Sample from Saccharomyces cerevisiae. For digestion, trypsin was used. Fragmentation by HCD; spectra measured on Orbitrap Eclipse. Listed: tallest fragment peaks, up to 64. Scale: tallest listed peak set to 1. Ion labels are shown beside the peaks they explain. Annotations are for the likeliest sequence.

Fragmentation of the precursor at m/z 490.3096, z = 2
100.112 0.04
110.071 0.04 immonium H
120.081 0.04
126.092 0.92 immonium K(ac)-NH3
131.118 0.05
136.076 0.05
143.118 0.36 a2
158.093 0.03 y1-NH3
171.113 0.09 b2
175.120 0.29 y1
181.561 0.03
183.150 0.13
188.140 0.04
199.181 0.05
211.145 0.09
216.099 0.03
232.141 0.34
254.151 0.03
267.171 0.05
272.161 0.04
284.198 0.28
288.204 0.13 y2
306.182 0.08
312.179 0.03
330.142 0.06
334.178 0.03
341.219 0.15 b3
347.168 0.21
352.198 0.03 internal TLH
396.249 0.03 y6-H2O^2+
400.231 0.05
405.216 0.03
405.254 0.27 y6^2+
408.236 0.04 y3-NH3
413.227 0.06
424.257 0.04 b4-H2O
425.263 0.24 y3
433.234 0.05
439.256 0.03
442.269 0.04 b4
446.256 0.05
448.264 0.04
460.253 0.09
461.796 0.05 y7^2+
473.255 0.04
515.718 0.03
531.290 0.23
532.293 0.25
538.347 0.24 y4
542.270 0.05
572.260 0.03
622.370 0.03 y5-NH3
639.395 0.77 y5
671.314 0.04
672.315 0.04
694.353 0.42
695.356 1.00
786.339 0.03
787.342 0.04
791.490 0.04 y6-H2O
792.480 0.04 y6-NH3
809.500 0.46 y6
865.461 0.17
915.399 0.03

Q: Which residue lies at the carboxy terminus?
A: It is arginine (R).

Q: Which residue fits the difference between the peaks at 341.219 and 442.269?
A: The match is threonine (T): gap 101.050, residue mass 101.048.

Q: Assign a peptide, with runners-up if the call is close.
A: {"GLK[+42.0106]TLHLR": "very high, 99%"}
Likely also present: IPLIDQDEETHR [z=3] - 211.145 (b2), 312.179 (y2), 413.227 (y3), 542.270 (y4), 671.314 (y5), 786.339 (y6)